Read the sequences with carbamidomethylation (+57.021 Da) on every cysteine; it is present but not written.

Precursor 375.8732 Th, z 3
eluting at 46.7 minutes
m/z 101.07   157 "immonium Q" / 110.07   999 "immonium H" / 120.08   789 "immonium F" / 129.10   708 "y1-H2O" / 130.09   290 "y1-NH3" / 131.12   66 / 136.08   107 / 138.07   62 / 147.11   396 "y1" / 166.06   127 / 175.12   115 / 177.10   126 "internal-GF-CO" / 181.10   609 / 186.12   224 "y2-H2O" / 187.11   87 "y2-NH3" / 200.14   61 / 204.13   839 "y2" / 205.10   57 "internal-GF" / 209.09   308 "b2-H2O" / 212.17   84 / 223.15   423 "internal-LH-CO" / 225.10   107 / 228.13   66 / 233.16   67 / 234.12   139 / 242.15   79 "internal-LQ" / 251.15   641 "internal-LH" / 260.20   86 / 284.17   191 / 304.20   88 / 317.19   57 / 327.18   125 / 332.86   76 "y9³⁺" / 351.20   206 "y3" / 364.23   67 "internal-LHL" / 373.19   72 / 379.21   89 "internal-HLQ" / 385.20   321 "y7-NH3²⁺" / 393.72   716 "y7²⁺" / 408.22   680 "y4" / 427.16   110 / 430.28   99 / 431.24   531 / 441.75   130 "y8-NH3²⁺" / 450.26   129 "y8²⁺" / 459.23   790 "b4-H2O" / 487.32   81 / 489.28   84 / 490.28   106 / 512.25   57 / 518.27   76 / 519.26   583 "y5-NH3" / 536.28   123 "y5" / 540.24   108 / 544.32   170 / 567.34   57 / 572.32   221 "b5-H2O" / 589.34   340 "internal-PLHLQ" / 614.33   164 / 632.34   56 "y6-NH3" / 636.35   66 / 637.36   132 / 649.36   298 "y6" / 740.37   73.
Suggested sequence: EPLHLQGFGK
Match probability: 0.99
Modified residues: none
Calculated mass: 1124.5978 Da
Explained intensity: 73%
Cleavages seen: 9 of 9
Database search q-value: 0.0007
Protein's organism: Mus musculus

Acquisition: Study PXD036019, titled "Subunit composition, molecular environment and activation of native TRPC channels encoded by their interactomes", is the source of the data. Species in the dataset: Mus musculus and Rattus norvegicus. The sample: material: brain plasma membrane-enriched fraction; genotype: TRPC1 knockout; treatment: affinity purification with anti-TRPC1 antibodies (1A+1B); extract: solubilised in ComplexioLyte CL-91. Protein cleavage by trypsin.